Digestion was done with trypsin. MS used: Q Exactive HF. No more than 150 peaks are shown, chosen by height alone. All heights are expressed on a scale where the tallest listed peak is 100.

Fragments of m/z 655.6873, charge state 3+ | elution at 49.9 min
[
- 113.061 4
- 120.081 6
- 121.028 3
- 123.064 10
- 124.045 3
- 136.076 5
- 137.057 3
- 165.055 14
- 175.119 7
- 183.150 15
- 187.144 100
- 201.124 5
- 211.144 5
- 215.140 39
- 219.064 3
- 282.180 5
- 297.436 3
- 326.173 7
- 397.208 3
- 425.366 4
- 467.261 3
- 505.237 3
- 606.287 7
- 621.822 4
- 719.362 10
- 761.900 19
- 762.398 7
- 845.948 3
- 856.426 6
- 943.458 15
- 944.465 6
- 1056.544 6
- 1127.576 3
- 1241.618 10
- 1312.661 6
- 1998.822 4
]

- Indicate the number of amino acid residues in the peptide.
  18 residues long.

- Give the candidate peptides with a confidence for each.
  TLLDPLANALSHITNSER (confidence 99%)

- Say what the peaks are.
  175.119 (y1), 183.150 (int PL-CO), 187.144 (a2), 201.124 (int LS), 211.144 (int PL), 215.140 (b2), 282.180 (int PLA), 326.173 (int LDP), 397.208 (int DPLA), 467.261 (int PLANA), 505.237 (y4), 606.287 (y5), 719.362 (y6), 761.900 (y14²⁺), 762.398 (y14²⁺ iso1), 856.426 (y7), 943.458 (y8), 944.465 (y8 iso1), 1056.544 (y9), 1127.576 (y10), 1241.618 (y11), 1312.661 (y12)